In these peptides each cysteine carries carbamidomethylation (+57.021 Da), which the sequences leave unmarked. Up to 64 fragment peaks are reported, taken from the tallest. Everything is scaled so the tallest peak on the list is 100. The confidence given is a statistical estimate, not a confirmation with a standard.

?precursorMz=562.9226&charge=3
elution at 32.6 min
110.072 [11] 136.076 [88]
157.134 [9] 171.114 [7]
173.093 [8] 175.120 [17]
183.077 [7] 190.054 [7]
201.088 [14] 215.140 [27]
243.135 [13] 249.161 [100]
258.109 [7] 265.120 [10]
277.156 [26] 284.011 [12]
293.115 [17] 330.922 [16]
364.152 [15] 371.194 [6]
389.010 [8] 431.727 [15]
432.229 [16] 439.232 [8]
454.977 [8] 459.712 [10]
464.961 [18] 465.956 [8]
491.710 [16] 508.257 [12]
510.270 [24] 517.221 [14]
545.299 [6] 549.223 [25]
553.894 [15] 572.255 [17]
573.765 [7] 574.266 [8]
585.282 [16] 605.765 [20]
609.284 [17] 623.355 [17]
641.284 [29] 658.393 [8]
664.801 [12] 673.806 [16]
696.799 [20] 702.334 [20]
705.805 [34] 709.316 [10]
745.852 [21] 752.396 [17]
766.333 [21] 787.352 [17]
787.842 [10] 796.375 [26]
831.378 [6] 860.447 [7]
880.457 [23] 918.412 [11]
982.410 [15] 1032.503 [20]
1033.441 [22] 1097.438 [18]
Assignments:
m/z 249.161: a2
m/z 136.076: Imm-Y
m/z 705.805: y12++
m/z 641.284: y11++
m/z 277.156: b2
m/z 549.223: y9++
m/z 1033.441: y9-CH4SO
m/z 766.333: y6
m/z 696.799: y12-H2O++
m/z 702.334: y6-CH4SO
m/z 605.765: y10++
m/z 1097.438: y9
m/z 572.255: y4
m/z 175.120: y1
m/z 609.284: y11-CH4SO++
m/z 293.115: internal YE
m/z 491.710: y8++
m/z 673.806: y12-CH4SO++
m/z 982.410: y8
m/z 364.152: internal YEA
m/z 201.088: internal EA
m/z 517.221: y9-CH4SO++
m/z 508.257: y4-CH4SO
m/z 918.412: y8-CH4SO
m/z 110.072: Imm-H
m/z 265.120: internal YE-CO
m/z 459.712: y8-CH4SO++
m/z 709.316: y5
m/z 574.266: y10-CH4SO++ iso1
m/z 173.093: internal EA-CO
m/z 573.765: y10-CH4SO++
m/z 183.077: internal EA-H2O
m/z 831.378: y7-CH4SO
Top hit: LYEAIDSEGHSYM[Oxidation]R, high, 99%
Mods: oxidation on M13 | Chemical formula: C72H107N19O26S | Theoretical neutral mass: 1685.7355 Da | Share of listed intensity explained: 62% | Cleavages seen: 9 of 13 | Protein: Small integral membrane protein 8 (SMIM8, Q96KF7) | Precursor neutral mass: 1685.746 Da

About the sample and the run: Species of origin: Homo sapiens. Fragmented by HCD.